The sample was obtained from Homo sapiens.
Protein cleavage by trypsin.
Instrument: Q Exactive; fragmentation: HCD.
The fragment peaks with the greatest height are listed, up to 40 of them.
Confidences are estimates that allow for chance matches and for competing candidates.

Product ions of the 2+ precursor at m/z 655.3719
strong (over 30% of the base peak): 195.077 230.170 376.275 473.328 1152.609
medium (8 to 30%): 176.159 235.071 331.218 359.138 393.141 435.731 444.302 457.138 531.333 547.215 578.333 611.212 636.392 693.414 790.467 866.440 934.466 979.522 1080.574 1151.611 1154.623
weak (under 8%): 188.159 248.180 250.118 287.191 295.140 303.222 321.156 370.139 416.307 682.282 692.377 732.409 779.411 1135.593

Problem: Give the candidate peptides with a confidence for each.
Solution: (+229.16)-TLSSNSDK(+229.16)
Posterior probability: 99%

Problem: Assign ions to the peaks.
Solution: 230.170 whole tag, 303.222 a1, 331.218 b1, 376.275 y1, 416.307 a2, 444.302 b2, 531.333 b3, 578.333 y3, 692.377 y4, 732.409 b5, 779.411 y5, 866.440 y6, 934.466 b7, 979.522 y7